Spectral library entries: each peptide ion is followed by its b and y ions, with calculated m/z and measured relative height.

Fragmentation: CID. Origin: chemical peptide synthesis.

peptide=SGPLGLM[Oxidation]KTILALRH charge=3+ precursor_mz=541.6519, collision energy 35
156.077 ... 4 = y_1,
213.135 ... 2 = y_3²⁺,
242.114 ... 6 = b_3,
248.653 ... 2 = y_4²⁺,
305.195 ... 16 = y_5²⁺,
312.178 ... 7 = y_2,
355.198 ... 5 = b_4,
361.737 ... 2 = y_6²⁺,
400.720 ... 1 = b_8²⁺,
412.219 ... 5 = b_5,
425.262 ... 26 = y_3,
451.244 ... 29 = b_9²⁺,
476.309 ... 10 = y_8²⁺,
496.299 ... 64 = y_4,
507.786 ... 11 = b_10²⁺,
525.303 ... 8 = b_6,
549.826 ... 4 = y_9²⁺,
564.328 ... 10 = b_11²⁺,
599.847 ... 8 = b_12²⁺,
606.368 ... 8 = y_10²⁺,
609.383 ... 100 = y_5,
634.879 ... 34 = y_11²⁺,
656.389 ... 5 = b_13²⁺,
672.339 ... 6 = b_7,
691.421 ... 8 = y_12²⁺,
722.467 ... 10 = y_6,
734.439 ... 87 = b_14²⁺,
739.947 ... 18 = y_13²⁺,
768.458 ... 2 = y_14²⁺,
800.433 ... 4 = b_8,
823.515 ... 4 = y_7,
901.481 ... 13 = b_9,
1014.565 ... 11 = b_10

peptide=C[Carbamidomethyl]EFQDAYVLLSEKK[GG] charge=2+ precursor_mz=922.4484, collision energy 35
261.156 ... 3 = y_1,
290.081 ... 7 = b_2,
389.251 ... 19 = y_2,
437.149 ... 21 = b_3,
518.293 ... 12 = y_3,
547.316 ... 3 = y_8²⁺,
565.208 ... 9 = b_4,
605.325 ... 100 = y_4,
640.348 ... 1 = y_10²⁺,
680.234 ... 16 = b_5,
704.378 ... 5 = y_11²⁺,
718.409 ... 62 = y_5,
751.272 ... 8 = b_6,
777.912 ... 18 = y_12²⁺,
792.374 ... 2 = b_13²⁺,
831.493 ... 91 = y_6,
842.433 ... 3 = y_13²⁺,
914.335 ... 20 = b_7,
930.562 ... 34 = y_7,
1013.403 ... 23 = b_8,
1093.625 ... 45 = y_8,
1126.487 ... 23 = b_9,
1164.662 ... 34 = y_9,
1239.571 ... 29 = b_10,
1279.689 ... 32 = y_10,
1326.604 ... 4 = b_11,
1407.748 ... 14 = y_11,
1455.646 ... 2 = b_12,
1554.816 ... 13 = y_12,
1583.741 ... 2 = b_13

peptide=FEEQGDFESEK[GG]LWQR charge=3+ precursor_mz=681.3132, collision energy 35
277.118 ... 15 = b_2,
303.178 ... 5 = y_2,
406.161 ... 5 = b_3,
422.743 ... 5 = y_5²⁺,
487.264 ... 1 = y_6²⁺,
489.257 ... 18 = y_3,
530.780 ... 9 = y_7²⁺,
534.219 ... 5 = b_4,
591.241 ... 2 = b_5,
595.302 ... 4 = y_8²⁺,
602.341 ... 13 = y_4,
668.836 ... 22 = y_9²⁺,
706.268 ... 4 = b_6,
720.799 ... 2 = b_11²⁺,
726.349 ... 2 = y_10²⁺,
754.860 ... 33 = y_11²⁺,
777.341 ... 3 = b_12²⁺,
818.889 ... 10 = y_12²⁺,
844.479 ... 4 = y_5,
853.336 ... 2 = b_7,
870.381 ... 2 = b_13²⁺,
883.411 ... 100 = y_13²⁺,
934.410 ... 1 = b_14²⁺,
947.932 ... 6 = y_14²⁺,
973.521 ... 1 = y_6,
982.379 ... 3 = b_8,
1060.553 ... 3 = y_7

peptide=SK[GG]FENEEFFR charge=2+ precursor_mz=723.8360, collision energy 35
322.187 ... 10 = y_2,
330.177 ... 17 = b_2,
469.256 ... 20 = y_3,
477.246 ... 16 = b_3,
598.298 ... 19 = y_4,
606.288 ... 8 = b_4,
680.320 ... 8 = y_9²⁺,
727.341 ... 5 = y_5,
841.384 ... 27 = y_6,
849.374 ... 5 = b_6,
970.427 ... 35 = y_7,
978.416 ... 7 = b_7,
1117.495 ... 100 = y_8,
1125.485 ... 6 = b_8,
1272.553 ... 7 = b_9

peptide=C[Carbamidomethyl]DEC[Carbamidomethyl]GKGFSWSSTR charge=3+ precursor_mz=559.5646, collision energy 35
175.119 ... 7 = y_1,
225.619 ... 2 = y_4²⁺,
276.065 ... 23 = b_2,
318.659 ... 10 = y_5²⁺,
362.175 ... 8 = y_6²⁺,
363.199 ... 26 = y_3,
375.631 ... 3 = b_6²⁺,
404.142 ... 5 = b_7²⁺,
405.107 ... 21 = b_3,
435.709 ... 4 = y_7²⁺,
450.231 ... 100 = y_4,
464.220 ... 30 = y_8²⁺,
477.676 ... 16 = b_8²⁺,
521.192 ... 23 = b_9²⁺,
528.267 ... 15 = y_9²⁺,
565.138 ... 5 = b_4,
614.232 ... 15 = b_10²⁺,
622.160 ... 23 = b_5,
636.310 ... 86 = y_5,
657.748 ... 5 = b_11²⁺,
701.314 ... 98 = y_12²⁺,
723.342 ... 56 = y_6,
750.255 ... 10 = b_6,
751.787 ... 11 = b_13²⁺,
758.828 ... 31 = y_13²⁺,
807.276 ... 4 = b_7,
870.410 ... 4 = y_7,
927.432 ... 18 = y_8,
954.344 ... 13 = b_8,
1041.376 ... 10 = b_9

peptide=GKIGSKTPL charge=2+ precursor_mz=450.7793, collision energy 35
186.124 ... 69 = b_2,
229.155 ... 62 = y_2,
229.652 ... 8 = y_4²⁺,
273.168 ... 5 = y_5²⁺,
299.208 ... 38 = b_3,
330.202 ... 21 = y_3,
336.706 ... 5 = b_7²⁺,
356.229 ... 13 = b_4,
358.221 ... 5 = y_7²⁺,
385.232 ... 44 = b_8²⁺,
422.269 ... 54 = y_8²⁺,
443.261 ... 10 = b_5,
545.329 ... 10 = y_5,
571.356 ... 23 = b_6,
602.351 ... 82 = y_6,
672.404 ... 38 = b_7,
715.435 ... 100 = y_7,
769.457 ... 5 = b_8

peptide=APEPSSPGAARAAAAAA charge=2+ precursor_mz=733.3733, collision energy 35
298.140 ... 12 = b_3,
303.166 ... 1 = y_4,
395.193 ... 1 = b_4,
449.249 ... 4 = y_11²⁺,
482.225 ... 4 = b_5,
492.765 ... 2 = y_12²⁺,
511.257 ... 3 = b_11²⁺,
546.775 ... 6 = b_12²⁺,
569.257 ... 14 = b_6,
582.294 ... 14 = b_13²⁺,
584.807 ... 100 = y_14²⁺,
601.342 ... 5 = y_7,
617.812 ... 14 = b_14²⁺,
649.328 ... 8 = y_15²⁺,
653.331 ... 35 = b_15²⁺,
666.309 ... 6 = b_7,
672.379 ... 9 = y_8,
688.849 ... 65 = b_16²⁺,
697.855 ... 32 = y_16²⁺,
743.416 ... 3 = y_9,
794.368 ... 3 = b_9,
800.437 ... 7 = y_10,
865.405 ... 3 = b_10,
897.490 ... 90 = y_11,
984.522 ... 16 = y_12,
1021.506 ... 5 = b_11,
1071.554 ... 8 = y_13,
1092.543 ... 4 = b_12,
1163.580 ... 5 = b_13,
1168.607 ... 83 = y_14,
1234.617 ... 4 = b_14,
1297.650 ... 12 = y_15

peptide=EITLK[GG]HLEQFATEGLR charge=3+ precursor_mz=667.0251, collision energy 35
243.134 ... 11 = b_2,
288.203 ... 4 = y_2,
344.182 ... 3 = b_3,
345.224 ... 22 = y_3,
350.205 ... 1 = b_5²⁺,
397.214 ... 3 = y_7²⁺,
418.735 ... 4 = b_6²⁺,
457.266 ... 9 = b_4,
461.243 ... 14 = y_8²⁺,
474.267 ... 33 = y_4,
475.277 ... 7 = b_7²⁺,
525.764 ... 6 = y_9²⁺,
539.798 ... 14 = b_8²⁺,
575.315 ... 100 = y_5,
582.306 ... 13 = y_10²⁺,
603.828 ... 29 = b_9²⁺,
646.352 ... 66 = y_6,
650.836 ... 36 = y_11²⁺,
677.362 ... 12 = b_10²⁺,
699.404 ... 8 = b_5,
712.880 ... 42 = b_11²⁺,
763.404 ... 21 = b_12²⁺,
771.905 ... 31 = y_12²⁺,
793.420 ... 87 = y_7,
827.925 ... 16 = b_13²⁺,
828.447 ... 21 = y_13²⁺,
836.462 ... 10 = b_6,
856.436 ... 6 = b_14²⁺,
878.971 ... 52 = y_14²⁺,
912.978 ... 9 = b_15²⁺,
921.479 ... 19 = y_8,
935.513 ... 5 = y_15²⁺,
949.547 ... 6 = b_7,
1050.521 ... 3 = y_9,
1078.589 ... 5 = b_8,
1163.605 ... 1 = y_10

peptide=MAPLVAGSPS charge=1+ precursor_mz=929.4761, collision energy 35
413.222 ... 1 = b_4,
418.193 ... 2 = y_5,
512.290 ... 6 = b_5,
517.262 ... 4 = y_6,
583.327 ... 9 = b_6,
640.349 ... 8 = b_7,
727.381 ... 100 = b_8,
824.433 ... 20 = b_9

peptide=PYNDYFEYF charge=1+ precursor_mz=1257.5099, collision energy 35
375.166 ... 7 = b_3,
490.193 ... 43 = b_4,
653.257 ... 25 = b_5,
768.324 ... 2 = y_5,
800.325 ... 26 = b_6,
883.351 ... 9 = y_6,
929.368 ... 49 = b_7,
997.394 ... 3 = y_7,
1092.431 ... 100 = b_8

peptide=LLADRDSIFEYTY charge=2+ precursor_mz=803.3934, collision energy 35
283.129 ... 9 = y_2,
446.192 ... 4 = y_3,
575.235 ... 4 = y_4,
662.333 ... 22 = b_11²⁺,
690.309 ... 13 = y_11²⁺,
712.856 ... 100 = b_12²⁺,
722.303 ... 4 = y_5,
746.851 ... 4 = y_12²⁺,
771.400 ... 13 = b_7,
884.484 ... 4 = b_8,
922.419 ... 4 = y_7,
1031.552 ... 13 = b_9,
1160.595 ... 22 = b_10,
1323.658 ... 22 = b_11

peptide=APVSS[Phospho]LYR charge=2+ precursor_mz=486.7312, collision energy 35
169.097 ... 32 = b_2,
175.119 ... 4 = y_1,
268.166 ... 100 = b_3,
309.636 ... 2 = y_4²⁺,
338.182 ... 10 = y_2,
353.152 ... 1 = y_5²⁺,
355.198 ... 66 = b_4,
402.686 ... 12 = y_6²⁺,
451.266 ... 36 = y_3,
635.280 ... 3 = b_6,
705.297 ... 4 = y_5,
798.343 ... 1 = b_7,
804.365 ... 2 = y_6

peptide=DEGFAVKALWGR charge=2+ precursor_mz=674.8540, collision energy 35
232.140 ... 4 = y_2,
245.077 ... 8 = b_2,
302.098 ... 12 = b_3,
365.722 ... 2 = y_6²⁺,
415.256 ... 2 = y_7²⁺,
418.220 ... 16 = y_3,
449.167 ... 6 = b_4,
450.774 ... 6 = y_8²⁺,
520.204 ... 11 = b_5,
524.309 ... 11 = y_9²⁺,
531.304 ... 21 = y_4,
552.819 ... 65 = y_10²⁺,
602.341 ... 51 = y_5,
617.341 ... 100 = y_11²⁺,
619.272 ... 10 = b_6,
730.436 ... 63 = y_6,
747.367 ... 2 = b_7,
818.404 ... 9 = b_8,
829.504 ... 39 = y_7,
900.541 ... 38 = y_8,
931.488 ... 10 = b_9,
1047.610 ... 2 = y_9,
1104.631 ... 5 = y_10,
1117.568 ... 4 = b_10,
1174.589 ... 1 = b_11

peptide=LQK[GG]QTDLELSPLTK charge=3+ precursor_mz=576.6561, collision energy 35
242.150 ... 12 = b_2,
248.160 ... 3 = y_2,
273.168 ... 1 = y_5²⁺,
329.710 ... 5 = y_6²⁺,
357.201 ... 2 = b_5²⁺,
361.245 ... 1 = y_3,
394.232 ... 1 = y_7²⁺,
414.714 ... 23 = b_6²⁺,
450.774 ... 18 = y_8²⁺,
458.297 ... 34 = y_4,
471.256 ... 35 = b_7²⁺,
484.288 ... 9 = b_3,
508.287 ... 4 = y_9²⁺,
535.777 ... 56 = b_8²⁺,
545.329 ... 71 = y_5,
558.811 ... 13 = y_10²⁺,
592.320 ... 24 = b_9²⁺,
612.346 ... 8 = b_4,
622.840 ... 1 = y_11²⁺,
635.836 ... 15 = b_10²⁺,
658.413 ... 100 = y_6,
684.362 ... 1 = b_11²⁺,
713.394 ... 3 = b_5,
740.904 ... 4 = b_12²⁺,
743.909 ... 58 = y_12²⁺,
787.456 ... 53 = y_7,
791.428 ... 5 = b_13²⁺,
807.938 ... 4 = y_13²⁺,
828.421 ... 17 = b_6,
900.540 ... 11 = y_8,
941.505 ... 8 = b_7,
1015.567 ... 2 = y_9,
1070.548 ... 3 = b_8